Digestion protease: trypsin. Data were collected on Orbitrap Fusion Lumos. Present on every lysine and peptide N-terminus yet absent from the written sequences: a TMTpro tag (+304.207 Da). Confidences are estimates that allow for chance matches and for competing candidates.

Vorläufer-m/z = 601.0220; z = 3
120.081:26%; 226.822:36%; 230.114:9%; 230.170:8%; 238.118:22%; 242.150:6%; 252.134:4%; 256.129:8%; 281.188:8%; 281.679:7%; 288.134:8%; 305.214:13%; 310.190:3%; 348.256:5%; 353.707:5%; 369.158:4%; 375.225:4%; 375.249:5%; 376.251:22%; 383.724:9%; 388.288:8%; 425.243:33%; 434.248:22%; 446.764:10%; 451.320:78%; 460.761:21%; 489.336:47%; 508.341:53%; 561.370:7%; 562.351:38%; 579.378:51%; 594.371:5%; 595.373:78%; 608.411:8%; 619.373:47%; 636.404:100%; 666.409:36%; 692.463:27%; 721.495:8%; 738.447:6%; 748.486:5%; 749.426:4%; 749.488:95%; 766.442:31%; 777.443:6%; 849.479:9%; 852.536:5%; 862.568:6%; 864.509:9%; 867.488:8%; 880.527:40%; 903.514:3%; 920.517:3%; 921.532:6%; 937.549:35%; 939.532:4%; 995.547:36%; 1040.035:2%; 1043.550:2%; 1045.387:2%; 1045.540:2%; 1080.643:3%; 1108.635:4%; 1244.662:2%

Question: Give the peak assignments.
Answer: 451.320 = y1, 508.341 = y2, 595.373 = y3, 666.409 = y4, 864.509 = y6, 921.532 = y7, 376.251 = b1, 489.336 = b2, 636.404 = b3, 749.488 = b4, 880.527 = b5, 937.549 = b6, 375.225 = y5-H2O^2, 903.514 = y7-H2O, 348.256 = a1, 608.411 = a3, 721.495 = a4, 852.536 = a5, 238.118 = int(GPT-H2O), 256.129 = int(GPT), 120.081 = immonium F, 305.214 = tag ion

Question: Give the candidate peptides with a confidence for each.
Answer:
- AIFLMGPTASGK, very strong, 99%

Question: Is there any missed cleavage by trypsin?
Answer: No site was missed.

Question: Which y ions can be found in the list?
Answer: y1, y2, y3, y4, y6 and y7.

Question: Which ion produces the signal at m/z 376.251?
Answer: m/z: 376.251 | Ion: b1 | Description: the first residue (A), charge 1+